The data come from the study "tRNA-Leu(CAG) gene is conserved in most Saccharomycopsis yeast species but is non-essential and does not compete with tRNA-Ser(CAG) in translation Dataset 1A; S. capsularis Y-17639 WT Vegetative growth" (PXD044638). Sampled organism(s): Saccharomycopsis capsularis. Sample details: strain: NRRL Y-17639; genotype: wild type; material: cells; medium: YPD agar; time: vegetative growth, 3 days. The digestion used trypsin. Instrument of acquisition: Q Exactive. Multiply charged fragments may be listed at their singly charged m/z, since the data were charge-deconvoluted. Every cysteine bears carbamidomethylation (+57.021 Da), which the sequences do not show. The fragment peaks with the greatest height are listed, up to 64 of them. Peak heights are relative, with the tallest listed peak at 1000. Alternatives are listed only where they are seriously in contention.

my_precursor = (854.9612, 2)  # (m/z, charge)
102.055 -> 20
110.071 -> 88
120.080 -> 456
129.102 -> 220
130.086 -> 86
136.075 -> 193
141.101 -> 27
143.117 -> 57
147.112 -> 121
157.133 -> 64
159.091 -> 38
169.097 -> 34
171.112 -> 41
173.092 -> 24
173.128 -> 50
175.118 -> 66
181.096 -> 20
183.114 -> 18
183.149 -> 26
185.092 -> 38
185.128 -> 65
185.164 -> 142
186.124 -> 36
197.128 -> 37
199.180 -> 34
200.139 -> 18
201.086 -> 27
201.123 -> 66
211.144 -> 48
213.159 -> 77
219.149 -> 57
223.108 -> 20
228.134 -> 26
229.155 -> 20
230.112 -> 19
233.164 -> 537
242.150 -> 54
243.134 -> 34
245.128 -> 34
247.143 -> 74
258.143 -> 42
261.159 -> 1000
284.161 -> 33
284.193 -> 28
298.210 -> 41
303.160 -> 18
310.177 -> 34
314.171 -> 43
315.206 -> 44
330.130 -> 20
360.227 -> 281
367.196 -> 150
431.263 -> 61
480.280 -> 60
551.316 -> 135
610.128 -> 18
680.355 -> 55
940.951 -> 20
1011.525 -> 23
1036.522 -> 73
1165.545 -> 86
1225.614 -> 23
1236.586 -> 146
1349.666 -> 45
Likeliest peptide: IFVLAEENLEALGYK (prob. 0.99)
Chemical formula: C80H125N17O24; Calculated monoisotopic mass: 1707.9083 Da; Precursor mass error: -0.3 ppm; Backbone bonds with an ion: 9 of 14; Protein match: Tyrosine--tRNA ligase (DASC09_039750, A0AAV5QQU1); Residues: 189-203; Measured neutral mass: 1707.908 Da; Order taken from the database: I1-F2, L4-E6, E7-L9
Explained peaks: 147.112: y1 +K, 310.177: y2 +Y, 367.196: y3 +G, 480.280: y4 +L, 551.316: y5 +A, 680.355: y6 +E, 1036.522: y9 +ENL, 261.159: b2 +IF, 360.227: b3 +V, 129.102: y1-H2O, 130.086: y1-NH3, 233.164: a2, 143.117: internal LG-CO, 157.133: internal LA-CO, 171.112: internal LG, 173.092: internal AE-CO, 185.128: internal LA, 185.164: internal VL-CO, 200.139: internal NL-CO, 201.086: internal AE, 213.159: internal VL, 219.149: internal FV-CO, 228.134: internal NL, 242.150: internal ALG, 243.134: internal LE, 247.143: internal FV, 284.193: internal VLA, 314.171: internal LAE, 330.130: internal AEE, 431.263: internal FVLA, 102.055: imm. E, 120.080: imm. F, 136.075: imm. Y